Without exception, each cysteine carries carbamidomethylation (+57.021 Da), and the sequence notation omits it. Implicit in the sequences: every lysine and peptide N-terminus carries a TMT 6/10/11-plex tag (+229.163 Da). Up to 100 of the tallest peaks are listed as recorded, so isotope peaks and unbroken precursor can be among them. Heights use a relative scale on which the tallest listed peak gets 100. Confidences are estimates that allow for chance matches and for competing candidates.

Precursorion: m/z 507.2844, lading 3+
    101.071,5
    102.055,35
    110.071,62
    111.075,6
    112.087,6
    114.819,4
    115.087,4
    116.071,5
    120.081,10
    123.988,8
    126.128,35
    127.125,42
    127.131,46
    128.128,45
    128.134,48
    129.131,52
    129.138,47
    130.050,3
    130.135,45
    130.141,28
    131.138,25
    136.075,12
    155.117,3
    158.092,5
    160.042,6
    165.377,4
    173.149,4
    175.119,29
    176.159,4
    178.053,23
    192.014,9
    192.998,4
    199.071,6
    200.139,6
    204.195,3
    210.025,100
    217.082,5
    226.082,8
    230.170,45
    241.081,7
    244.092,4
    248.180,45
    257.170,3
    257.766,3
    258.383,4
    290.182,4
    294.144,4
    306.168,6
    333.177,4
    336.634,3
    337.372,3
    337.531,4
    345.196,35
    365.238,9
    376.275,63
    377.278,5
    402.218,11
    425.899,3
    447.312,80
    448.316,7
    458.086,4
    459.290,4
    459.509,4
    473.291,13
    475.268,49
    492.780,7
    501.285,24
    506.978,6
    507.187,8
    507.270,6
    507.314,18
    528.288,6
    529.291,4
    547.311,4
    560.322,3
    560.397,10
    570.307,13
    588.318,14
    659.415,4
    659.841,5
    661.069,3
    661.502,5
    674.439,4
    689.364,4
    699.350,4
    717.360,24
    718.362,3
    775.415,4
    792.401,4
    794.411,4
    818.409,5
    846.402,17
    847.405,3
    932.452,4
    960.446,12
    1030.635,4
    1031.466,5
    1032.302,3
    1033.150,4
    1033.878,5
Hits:
1. N(deam)GVSEENLAK	99%
PTMs: deamidation on N1 | Calculated monoisotopic mass: 1518.8295 Da | Precursor error: +1.2 ppm | Cleavages seen: 9 of 9 | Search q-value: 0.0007 | Source protein: Syntaxin-binding protein 2 (Stxbp2, Q64324) | Species: Mus musculus | Observed mass: 1518.831 Da | Residues the ladder does not order: none
What each peak is: 102.055: E immonium, 126.128: reporter, 127.125: reporter, 127.131: reporter, 128.128: reporter, 128.134: reporter, 129.131: reporter, 129.138: reporter, 130.135: reporter, 130.141: reporter, 131.138: reporter, 230.170: cleaved tag, 345.196: b(1), 376.275: y(1), 377.278: y(1) iso1, 402.218: b(2), 447.312: y(2), 448.316: y(2) iso1, 473.291: a(3), 501.285: b(3), 560.322: a(4), 560.397: y(3), 570.307: b(4)-H2O, 588.318: b(4), 674.439: y(4), 689.364: a(5), 699.350: b(5)-H2O, 717.360: b(5), 718.362: b(5) iso1, 818.409: a(6), 846.402: b(6), 847.405: b(6) iso1, 932.452: a(7), 960.446: b(7)

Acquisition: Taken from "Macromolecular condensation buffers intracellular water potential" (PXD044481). Sample: Mus musculus. The sample: material: primary lung fibroblasts; tmt channels: control, hypoosmotic, hyperosmotic, low temperature, high temperature (duplicates) mixed in one run. Digest: trypsin. Data were collected with HCD fragmentation on Q Exactive.